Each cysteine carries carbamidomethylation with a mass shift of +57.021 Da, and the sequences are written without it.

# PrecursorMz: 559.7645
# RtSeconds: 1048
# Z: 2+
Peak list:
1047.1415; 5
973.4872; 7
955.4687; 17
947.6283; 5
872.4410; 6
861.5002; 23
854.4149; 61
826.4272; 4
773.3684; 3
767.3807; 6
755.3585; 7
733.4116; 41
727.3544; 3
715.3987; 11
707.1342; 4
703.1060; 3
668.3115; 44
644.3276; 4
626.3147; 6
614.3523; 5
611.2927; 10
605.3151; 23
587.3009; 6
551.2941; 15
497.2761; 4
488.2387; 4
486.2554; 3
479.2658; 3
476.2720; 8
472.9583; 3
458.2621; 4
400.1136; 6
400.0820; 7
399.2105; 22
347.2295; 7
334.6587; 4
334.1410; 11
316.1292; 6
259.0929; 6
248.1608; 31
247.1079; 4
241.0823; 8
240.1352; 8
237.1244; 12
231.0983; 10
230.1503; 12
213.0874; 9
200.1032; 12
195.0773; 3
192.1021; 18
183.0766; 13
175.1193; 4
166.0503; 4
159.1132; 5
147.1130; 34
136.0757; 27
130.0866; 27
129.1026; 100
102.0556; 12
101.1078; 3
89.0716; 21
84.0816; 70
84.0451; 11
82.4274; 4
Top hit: YTSVGPDHSR (firm)
Monoisotopic mass: 1117.5152 Da
Precursor error: -0.7 ppm
Intensity explained: 25%
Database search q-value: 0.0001
Protein match: RNA helicase (G4V825)
Residues: 175-184
Organism: Schistosoma mansoni
Precursor neutral mass: 1117.514 Da
Fragment annotation: immonium Y = 136.0757, y1 = 175.1193, a2 = 237.1244, b2-H2O = 247.1079, b3-H2O = 334.1410, y6 2+ = 334.6587, y3 = 399.2105, y5 = 611.2927, y6 = 668.3115, y7 = 767.3807, y8 = 854.4149, y9 = 955.4687

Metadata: Species of origin: Schistosoma mansoni. Recorded for this sample: material: esophageal fragment; time: adult, 45 days after mouse infection. Digest: trypsin.